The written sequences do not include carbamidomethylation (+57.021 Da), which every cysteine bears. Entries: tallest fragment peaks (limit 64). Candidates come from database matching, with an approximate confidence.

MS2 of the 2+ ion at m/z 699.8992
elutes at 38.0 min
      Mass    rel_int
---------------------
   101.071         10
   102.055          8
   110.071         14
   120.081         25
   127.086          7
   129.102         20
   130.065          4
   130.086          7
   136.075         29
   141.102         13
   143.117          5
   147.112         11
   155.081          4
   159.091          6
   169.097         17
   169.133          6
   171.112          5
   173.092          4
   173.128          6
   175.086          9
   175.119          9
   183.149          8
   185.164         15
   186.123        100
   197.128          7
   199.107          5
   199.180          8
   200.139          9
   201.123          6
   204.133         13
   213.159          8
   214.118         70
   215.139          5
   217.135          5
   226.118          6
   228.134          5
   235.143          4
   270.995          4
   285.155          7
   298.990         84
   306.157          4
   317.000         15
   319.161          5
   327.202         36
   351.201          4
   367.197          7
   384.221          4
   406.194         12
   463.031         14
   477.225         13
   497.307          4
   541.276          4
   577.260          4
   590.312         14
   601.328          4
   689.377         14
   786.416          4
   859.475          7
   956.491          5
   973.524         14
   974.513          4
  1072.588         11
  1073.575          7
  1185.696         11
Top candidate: NVIVNGIVLASDGK
Probability: 0.99
Formula: C61H107N17O20; Mass error: -2.8 ppm; Intensity explained: 50%; Cleavages seen: 11 of 13; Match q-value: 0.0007; Protein match: Isoleucine--tRNA ligase, cytoplasmic (DASC09_033390, A0AAV5QNI8); Location: 589-602; Measured neutral mass: 1397.784 Da; Order not fixed by the main ion series: N1-V2, G6-I7
Fragment assignments:
| m/z | ion |
|---|---|
| 129.10 | y1-H2O |
| 130.09 | y1-NH3 |
| 143.12 | int. GI-CO |
| 147.11 | y1 |
| 171.11 | int. GI |
| 185.16 | int. VI-CO |
| 186.12 | a2 |
| 204.13 | y2 |
| 213.16 | int. VI |
| 214.12 | b2 |
| 285.16 | int. NGI |
| 319.16 | y3 |
| 327.20 | b3 |
| 384.22 | int. IVNG |
| 406.19 | y4 |
| 477.23 | y5 |
| 590.31 | y6 |
| 689.38 | y7 |
| 859.48 | y9 |
| 956.49 | y10-NH3 |
| 973.52 | y10 |
| 1072.59 | y11 |
| 1185.70 | y12 |

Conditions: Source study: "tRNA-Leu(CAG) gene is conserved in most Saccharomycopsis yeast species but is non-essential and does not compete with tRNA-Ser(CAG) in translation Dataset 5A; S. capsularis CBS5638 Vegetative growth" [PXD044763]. The sample comes from Saccharomycopsis capsularis. The study asks whether the tRNA-Leu(CAG) gene retained in Saccharomycopsis yeasts takes part in translation of CUG codons, which are normally read as serine. This dataset holds proteomics of S. capsularis strain CBS5638 grown vegetatively, with peptide fractions and a whole cell lysate analysed to check whether CUG sites are translated as Ser or Leu. Enzyme: trypsin. Instrument: Q Exactive (fragmentation by HCD).